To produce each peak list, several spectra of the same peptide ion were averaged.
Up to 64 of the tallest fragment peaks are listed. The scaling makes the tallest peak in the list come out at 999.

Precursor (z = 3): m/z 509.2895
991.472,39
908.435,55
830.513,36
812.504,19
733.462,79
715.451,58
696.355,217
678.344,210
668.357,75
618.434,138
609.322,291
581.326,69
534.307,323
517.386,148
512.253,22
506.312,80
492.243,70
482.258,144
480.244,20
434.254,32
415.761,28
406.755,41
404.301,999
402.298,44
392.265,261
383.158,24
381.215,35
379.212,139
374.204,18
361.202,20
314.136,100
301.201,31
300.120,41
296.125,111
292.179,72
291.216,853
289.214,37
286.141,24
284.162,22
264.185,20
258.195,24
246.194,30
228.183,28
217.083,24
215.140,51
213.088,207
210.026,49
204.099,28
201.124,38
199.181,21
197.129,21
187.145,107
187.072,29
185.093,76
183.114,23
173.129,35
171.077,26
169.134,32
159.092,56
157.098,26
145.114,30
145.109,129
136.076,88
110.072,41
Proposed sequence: (+144.10)-FSMVSPDTILK(+144.10) (99%)
Modified residues: an iTRAQ 4-plex tag on the N-terminus and an iTRAQ 4-plex tag on K11
Chemical formula: C64[13C]6H116N14[15N]2O19S
Calculated mass: 1524.8465 Da
Intensity explained: 76%
Interpreted peaks: 145.109 intact tag, 157.098 internal SP-CO, 185.093 internal SP, 187.145 internal TI-CO, 197.129 internal TI-H2O, 213.088 internal PD, 215.140 internal TI, 217.083 internal DT, 264.185 a1, 284.162 internal VSP, 291.216 y1, 292.179 b1, 296.125 internal PDT-H2O, 300.120 internal SPD, 314.136 internal PDT, 361.202 b2-H2O, 379.212 b2, 404.301 y2, 406.755 y6-H2O++, 415.761 y6++, 482.258 a3, 492.243 b3-H2O, 517.386 y3, 581.326 a4, 609.322 b4, 618.434 y4, 668.357 a5, 678.344 b5-H2O, 696.355 b5, 715.451 y5-H2O, 733.462 y5, 812.504 y6-H2O, 830.513 y6, 908.435 b7, 991.472 b8-H2O

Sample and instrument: The biological material was derived from Plasmodium falciparum. The spectra were recorded with HCD fragmentation.